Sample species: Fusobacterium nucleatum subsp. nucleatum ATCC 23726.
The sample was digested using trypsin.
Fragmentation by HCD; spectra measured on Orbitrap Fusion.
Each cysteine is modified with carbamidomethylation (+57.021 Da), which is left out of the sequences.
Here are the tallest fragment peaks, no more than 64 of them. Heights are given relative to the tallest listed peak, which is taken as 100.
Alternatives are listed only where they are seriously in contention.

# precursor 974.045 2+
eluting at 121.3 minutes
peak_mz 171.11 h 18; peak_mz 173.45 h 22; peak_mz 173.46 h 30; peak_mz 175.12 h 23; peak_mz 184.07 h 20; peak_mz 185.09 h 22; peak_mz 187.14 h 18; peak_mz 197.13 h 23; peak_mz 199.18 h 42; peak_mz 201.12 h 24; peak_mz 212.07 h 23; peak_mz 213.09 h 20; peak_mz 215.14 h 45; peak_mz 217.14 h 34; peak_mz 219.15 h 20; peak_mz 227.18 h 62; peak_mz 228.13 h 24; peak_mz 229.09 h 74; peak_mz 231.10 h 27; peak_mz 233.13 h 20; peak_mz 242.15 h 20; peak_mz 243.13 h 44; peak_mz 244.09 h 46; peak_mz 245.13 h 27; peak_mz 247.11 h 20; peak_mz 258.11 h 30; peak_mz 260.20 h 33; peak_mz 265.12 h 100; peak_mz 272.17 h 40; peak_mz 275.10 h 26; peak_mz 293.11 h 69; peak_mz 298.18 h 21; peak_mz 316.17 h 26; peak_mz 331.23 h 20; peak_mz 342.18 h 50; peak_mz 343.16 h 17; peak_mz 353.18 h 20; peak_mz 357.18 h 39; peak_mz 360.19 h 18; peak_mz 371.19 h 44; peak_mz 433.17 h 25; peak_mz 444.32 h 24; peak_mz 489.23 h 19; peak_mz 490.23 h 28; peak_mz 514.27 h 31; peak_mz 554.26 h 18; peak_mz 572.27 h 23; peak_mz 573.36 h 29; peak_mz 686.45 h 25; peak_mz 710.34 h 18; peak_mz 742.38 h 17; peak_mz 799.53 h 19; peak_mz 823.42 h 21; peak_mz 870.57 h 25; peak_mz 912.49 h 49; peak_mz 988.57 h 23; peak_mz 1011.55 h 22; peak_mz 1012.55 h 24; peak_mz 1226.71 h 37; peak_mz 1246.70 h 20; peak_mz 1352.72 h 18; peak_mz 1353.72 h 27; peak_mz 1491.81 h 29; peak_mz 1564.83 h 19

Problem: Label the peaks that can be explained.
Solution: y2+ 260.20 | y3+ 331.23 | y4+ 444.32 | y5+ 573.36 | y6+ 686.45 | y7+ 799.53 | y8+ 870.57 | y11+ 1226.71 | b2+ 293.11 | b2-H2O+ 275.10 | b4-H2O+ 489.23 | a2+ 265.12 | internal LNN 342.18

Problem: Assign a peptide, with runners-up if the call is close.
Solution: EYLTTLNNQALLELALK [near certain, 99%]

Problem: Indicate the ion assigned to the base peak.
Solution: mz=265.12; ion=a2+; description=the first 2 residues (EY), charge 1+, minus CO

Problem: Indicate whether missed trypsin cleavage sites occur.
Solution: The peptide contains none.

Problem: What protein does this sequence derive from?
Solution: tRNA dimethylallyltransferase (miaA, Q8R5Z6), residues 124 to 140.

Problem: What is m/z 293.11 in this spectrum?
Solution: The ion b2+ accounts for m/z 293.11: the first 2 residues (EY), charge 1+.